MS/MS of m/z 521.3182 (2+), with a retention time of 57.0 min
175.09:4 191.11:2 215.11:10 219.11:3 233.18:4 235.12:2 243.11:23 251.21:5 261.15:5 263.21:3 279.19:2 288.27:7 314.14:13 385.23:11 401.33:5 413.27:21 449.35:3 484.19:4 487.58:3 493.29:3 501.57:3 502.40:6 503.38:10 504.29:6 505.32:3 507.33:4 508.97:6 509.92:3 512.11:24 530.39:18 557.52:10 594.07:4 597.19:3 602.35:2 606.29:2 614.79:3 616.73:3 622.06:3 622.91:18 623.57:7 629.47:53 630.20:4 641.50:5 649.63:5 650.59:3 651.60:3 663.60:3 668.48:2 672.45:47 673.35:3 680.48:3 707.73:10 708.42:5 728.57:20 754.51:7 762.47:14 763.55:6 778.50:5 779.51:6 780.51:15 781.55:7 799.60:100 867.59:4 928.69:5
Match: IEAVVELIR, secure, 99%
Modifications: none
Precursor mass error: -1.1 ppm
Intensity explained: 49%
Bonds covered: 8 of 8
Taxon: Butyrivibrio fibrisolvens
Precursor neutral mass: 1040.622 Da
Assigned peaks: 175.09 = y1+, 215.11 = a2+, 243.11 = b2+, 288.27 = y2+, 314.14 = b3+, 401.33 = y3+, 413.27 = b4+, 530.39 = y4+, 629.47 = y5+, 641.50 = b6+, 728.57 = y6+, 754.51 = b7+, 799.60 = y7+, 867.59 = b8+, 928.69 = y8+

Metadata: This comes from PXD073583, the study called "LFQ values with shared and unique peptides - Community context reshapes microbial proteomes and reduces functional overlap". Recorded for this sample: medium: YCFA medium. The proteins were cleaved with trypsin. Fragmentation: CID. Fragment m/z values are accurate only to about 0.5.